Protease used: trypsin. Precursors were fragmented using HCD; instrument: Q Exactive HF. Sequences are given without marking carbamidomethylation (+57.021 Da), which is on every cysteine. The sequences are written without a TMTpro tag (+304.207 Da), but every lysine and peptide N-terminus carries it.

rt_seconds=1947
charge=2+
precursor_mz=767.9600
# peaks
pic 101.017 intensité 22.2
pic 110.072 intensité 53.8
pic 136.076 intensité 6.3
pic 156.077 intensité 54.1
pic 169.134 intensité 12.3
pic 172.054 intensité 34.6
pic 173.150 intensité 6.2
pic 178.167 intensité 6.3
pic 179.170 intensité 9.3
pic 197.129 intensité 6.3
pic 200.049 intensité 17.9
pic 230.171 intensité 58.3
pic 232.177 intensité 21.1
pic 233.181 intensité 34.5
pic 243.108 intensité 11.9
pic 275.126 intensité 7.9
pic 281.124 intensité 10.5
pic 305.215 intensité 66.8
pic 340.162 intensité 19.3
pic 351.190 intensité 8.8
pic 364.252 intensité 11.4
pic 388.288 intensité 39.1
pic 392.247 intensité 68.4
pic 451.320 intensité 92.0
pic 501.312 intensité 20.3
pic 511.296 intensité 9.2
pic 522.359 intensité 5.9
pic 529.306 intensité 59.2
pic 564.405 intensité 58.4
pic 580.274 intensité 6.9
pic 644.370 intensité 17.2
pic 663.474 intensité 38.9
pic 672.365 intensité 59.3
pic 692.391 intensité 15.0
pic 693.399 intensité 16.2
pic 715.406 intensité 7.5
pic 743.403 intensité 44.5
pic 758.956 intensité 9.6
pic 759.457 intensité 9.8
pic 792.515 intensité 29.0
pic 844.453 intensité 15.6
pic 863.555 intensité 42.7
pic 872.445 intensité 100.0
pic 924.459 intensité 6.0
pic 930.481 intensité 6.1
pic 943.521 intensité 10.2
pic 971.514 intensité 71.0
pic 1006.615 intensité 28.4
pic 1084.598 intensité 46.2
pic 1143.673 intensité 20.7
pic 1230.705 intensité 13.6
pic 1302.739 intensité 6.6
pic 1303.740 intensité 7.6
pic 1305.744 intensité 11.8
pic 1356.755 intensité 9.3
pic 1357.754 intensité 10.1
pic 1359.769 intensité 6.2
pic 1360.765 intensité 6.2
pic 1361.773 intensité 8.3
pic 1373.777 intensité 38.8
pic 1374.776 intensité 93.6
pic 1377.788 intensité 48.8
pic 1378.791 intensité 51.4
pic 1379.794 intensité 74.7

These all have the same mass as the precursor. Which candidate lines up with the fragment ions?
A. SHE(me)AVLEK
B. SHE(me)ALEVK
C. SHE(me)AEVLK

Option C. For the b and y ions, the match counts are 10 for A, 10 for B and 14 for C.

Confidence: fairly confident
Fragment ions: [(110.072, "immonium H"), (281.124, "internal HE(me)"), (305.215, "cleaved tag"), (364.252, "a1"), (392.247, "b1"), (451.320, "y1"), (501.312, "a2"), (511.296, "b2-H2O"), (529.306, "b2"), (564.405, "y2"), (644.370, "a3"), (663.474, "y3"), (672.365, "b3"), (715.406, "a4"), (743.403, "b4"), (758.956, "prec-H2O++"), (759.457, "prec-H2O++ isotope"), (792.515, "y4"), (844.453, "a5"), (863.555, "y5"), (872.445, "b5"), (943.521, "a6"), (971.514, "b6"), (1006.615, "y6"), (1084.598, "b7"), (1143.673, "y7")]